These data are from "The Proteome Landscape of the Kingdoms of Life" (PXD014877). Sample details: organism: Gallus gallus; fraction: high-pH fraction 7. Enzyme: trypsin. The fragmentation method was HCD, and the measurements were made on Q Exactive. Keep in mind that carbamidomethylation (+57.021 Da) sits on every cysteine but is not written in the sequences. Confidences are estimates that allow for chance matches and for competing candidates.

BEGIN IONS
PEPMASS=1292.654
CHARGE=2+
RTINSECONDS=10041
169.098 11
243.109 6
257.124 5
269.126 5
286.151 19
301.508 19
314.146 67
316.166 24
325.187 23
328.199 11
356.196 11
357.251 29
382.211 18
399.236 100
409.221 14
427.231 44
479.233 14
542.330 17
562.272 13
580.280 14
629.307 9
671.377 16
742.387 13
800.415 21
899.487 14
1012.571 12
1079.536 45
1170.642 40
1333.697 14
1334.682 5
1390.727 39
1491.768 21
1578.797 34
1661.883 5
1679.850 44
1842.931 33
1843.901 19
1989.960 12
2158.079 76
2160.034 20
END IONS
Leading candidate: AGGAGIPAFYTSTGYGTLVQ(deam)EGGAPIK (prob. 0.99)
Cleavages seen: 17 of 26
Fragment annotation: [(169.098, "int(PA)"), (243.109, "int(GGAG)"), (257.124, "b4"), (286.151, "a5"), (314.146, "b5"), (316.166, "int(PAF)"), (357.251, "y3"), (399.236, "a6"), (409.221, "b6-18"), (427.231, "b6"), (479.233, "int(PAFY)"), (542.330, "y6"), (580.280, "int(PAFYT)"), (671.377, "y7"), (742.387, "b9"), (800.415, "y8"), (899.487, "y9"), (1012.571, "y10"), (1079.536, "y21(2+)"), (1170.642, "y12"), (1333.697, "y13"), (1390.727, "y14"), (1491.768, "y15"), (1578.797, "y16"), (1679.850, "y17"), (1842.931, "y18"), (1989.960, "y19"), (2158.079, "y21")]